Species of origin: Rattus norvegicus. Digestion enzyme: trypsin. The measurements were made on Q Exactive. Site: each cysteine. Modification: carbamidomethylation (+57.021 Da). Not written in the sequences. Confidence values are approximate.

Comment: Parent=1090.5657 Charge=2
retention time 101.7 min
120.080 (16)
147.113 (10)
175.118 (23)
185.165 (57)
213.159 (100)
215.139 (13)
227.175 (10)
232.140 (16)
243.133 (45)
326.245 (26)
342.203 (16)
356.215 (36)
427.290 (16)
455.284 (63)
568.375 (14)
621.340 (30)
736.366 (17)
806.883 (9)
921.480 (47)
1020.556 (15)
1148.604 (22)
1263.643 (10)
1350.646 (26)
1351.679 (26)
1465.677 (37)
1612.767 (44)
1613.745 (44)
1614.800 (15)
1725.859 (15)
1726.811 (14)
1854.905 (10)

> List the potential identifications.
VIIELFDSDQVGKDEFLGR
Posterior probability: 99%

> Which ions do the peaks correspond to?
120.08  Imm-F
175.12  y1+
185.17  a2+
213.16  b2+
215.14  internal IE-CO
227.18  internal II
232.14  y2+
243.13  internal IE
326.25  b3+
427.29  a4+
455.28  b4+
568.38  b5+
621.34  y5+
736.37  y6+
806.88  y14++
921.48  y8+
1020.56  y9+
1148.60  y10+
1263.64  y11+
1350.65  y12+
1465.68  y13+
1612.77  y14+
1725.86  y15+
1854.91  y16+